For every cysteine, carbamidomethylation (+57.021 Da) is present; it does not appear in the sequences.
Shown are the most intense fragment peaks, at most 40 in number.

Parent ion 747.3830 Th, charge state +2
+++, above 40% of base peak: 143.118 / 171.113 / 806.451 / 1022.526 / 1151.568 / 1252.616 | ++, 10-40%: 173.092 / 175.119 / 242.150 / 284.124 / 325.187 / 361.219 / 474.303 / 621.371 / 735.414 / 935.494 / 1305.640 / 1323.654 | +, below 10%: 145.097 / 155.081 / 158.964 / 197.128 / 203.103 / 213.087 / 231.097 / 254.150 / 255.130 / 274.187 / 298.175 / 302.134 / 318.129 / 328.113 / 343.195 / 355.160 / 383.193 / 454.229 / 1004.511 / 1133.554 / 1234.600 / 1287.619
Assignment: AVATESEANFISVR
ID confidence: 99%
Molecular formula: C64H104N18O23
Theoretical neutral mass: 1492.7522 Da
Share of listed intensity explained: 96%
Observed mass: 1492.751 Da
Residues whose order the peaks leave open: A1-V2
Peak labels:
a2	143.118
int(AT-CO)	145.097
int(AT-H2O)	155.081
b2	171.113
int(AT)	173.092
y1	175.119
int(TE-CO)	203.103
int(TE-H2O)	213.087
int(TE)	231.097
b3	242.150
y2	274.187
int(ATE-H2O)	284.124
int(ATE)	302.134
int(TES)	318.129
b4-H2O	325.187
b4	343.195
y3	361.219
b5-H2O	454.229
y4	474.303
y5	621.371
y6	735.414
y7	806.451
y8	935.494
y9-H2O	1004.511
y9	1022.526
b11	1133.554
y10	1151.568
y11-H2O	1234.600
y11	1252.616
y12-H2O	1305.640
y12	1323.654

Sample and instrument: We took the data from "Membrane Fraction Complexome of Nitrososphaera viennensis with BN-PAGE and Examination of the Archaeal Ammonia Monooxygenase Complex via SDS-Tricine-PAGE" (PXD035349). The sample derives from Nitrososphaera viennensis EN76. Recorded for this sample: strain: EN76; material: membrane fraction; medium: freshwater medium with ammonium chloride and pyruvate; setting: continuous bioreactor culture; extract: n-dodecyl-beta-D-maltoside solubilised membrane proteins, gel bands. Proteins were subjected to digestion with trypsin. Instrument = Q Exactive HF. Processing: isotope clusters collapsed and converted to charge 1; other peaks left as measured.